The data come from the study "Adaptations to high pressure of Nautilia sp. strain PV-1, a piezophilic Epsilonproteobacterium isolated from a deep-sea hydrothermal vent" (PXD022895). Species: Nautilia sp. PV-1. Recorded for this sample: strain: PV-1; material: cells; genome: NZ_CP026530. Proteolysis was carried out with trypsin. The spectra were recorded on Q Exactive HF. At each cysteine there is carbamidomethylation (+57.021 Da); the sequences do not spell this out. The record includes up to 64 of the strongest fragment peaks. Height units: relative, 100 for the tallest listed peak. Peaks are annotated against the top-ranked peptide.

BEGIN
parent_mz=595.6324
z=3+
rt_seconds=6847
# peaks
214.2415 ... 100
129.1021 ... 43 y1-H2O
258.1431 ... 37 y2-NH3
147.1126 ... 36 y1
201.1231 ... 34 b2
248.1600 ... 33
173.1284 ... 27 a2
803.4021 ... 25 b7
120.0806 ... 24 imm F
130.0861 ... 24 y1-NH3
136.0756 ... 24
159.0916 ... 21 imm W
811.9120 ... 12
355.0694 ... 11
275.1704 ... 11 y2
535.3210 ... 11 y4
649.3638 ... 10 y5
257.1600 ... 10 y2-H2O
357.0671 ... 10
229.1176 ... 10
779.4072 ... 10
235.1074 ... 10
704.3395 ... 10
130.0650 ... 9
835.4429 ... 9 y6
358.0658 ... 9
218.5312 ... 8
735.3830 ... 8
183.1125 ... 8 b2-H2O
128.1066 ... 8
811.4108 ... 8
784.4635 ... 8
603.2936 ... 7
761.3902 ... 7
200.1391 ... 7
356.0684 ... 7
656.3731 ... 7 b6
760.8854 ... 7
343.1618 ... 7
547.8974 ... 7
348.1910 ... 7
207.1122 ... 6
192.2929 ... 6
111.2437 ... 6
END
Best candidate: VTLRGEM(+15.99)M(+15.99)WNFLQK
Certainty: 99%
Alternative assignments: none in contention
Elemental formula: C79H125N21O22S2
Precursor mass error: +0.2 ppm
Intensity explained: 48%
Bonds covered: 8 of 13
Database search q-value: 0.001
Protein match: Large ribosomal subunit protein uL5 (rplE, B9L6M1)
Position in protein: 89-102
Observed mass: 1783.875 Da
Residues the ladder does not order: V1-T2, L3-E6, F11-L12